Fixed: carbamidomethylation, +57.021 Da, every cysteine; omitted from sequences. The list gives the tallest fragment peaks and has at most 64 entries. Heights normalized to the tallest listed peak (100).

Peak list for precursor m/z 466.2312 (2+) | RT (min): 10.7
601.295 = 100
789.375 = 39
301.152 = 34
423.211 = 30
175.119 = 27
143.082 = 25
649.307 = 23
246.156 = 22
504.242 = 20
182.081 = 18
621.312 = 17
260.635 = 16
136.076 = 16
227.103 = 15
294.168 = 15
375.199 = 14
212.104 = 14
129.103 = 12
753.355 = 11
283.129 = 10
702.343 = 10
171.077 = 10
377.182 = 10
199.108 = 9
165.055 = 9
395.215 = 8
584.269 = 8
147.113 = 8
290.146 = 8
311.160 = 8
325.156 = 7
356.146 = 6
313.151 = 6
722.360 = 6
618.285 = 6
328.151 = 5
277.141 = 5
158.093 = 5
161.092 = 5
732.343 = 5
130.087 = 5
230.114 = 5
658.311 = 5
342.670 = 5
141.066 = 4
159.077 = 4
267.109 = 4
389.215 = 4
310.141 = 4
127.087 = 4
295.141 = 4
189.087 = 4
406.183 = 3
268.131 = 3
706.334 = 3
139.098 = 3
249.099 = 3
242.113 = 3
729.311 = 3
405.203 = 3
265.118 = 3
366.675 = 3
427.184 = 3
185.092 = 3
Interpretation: AASTPEEAR - 90%
Formula: C37H62N12O16; Theoretical neutral mass: 930.4407 Da; Error: +7.7 ppm; Explained intensity: 57%; Observed mass: 930.448 Da
Identified fragments:
- 141.066: AS-18 internal
- 143.082: b2
- 158.093: y1-17
- 159.077: AS internal
- 161.092: ST-28 internal
- 171.077: ST-18 internal
- 175.119: y1
- 189.087: ST internal
- 199.108: TP internal
- 212.104: b3-18
- 227.103: PE internal
- 230.114: b3
- 246.156: y2
- 301.152: y5(2+)
- 310.141: TPE-18 internal
- 313.151: b4-18
- 328.151: TPE internal
- 342.670: y6-18(2+)
- 356.146: PEE internal
- 375.199: y3
- 427.184: PEEA internal
- 504.242: y4
- 584.269: y5-17
- 601.295: y5
- 702.343: y6
- 789.375: y7

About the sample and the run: Sample origin: Moorella thermoacetica ATCC 39073. Proteomics of the Moorella thermoacetica-CdS photosynthetic biohybrid system, aiming to clarify electron transport, CO2 fixation and energy production. Recorded for this sample: strain: ATCC 39073. The peptides come from proteins digested with trypsin. MS2 spectra: HCD, acquired on Orbitrap Fusion Lumos.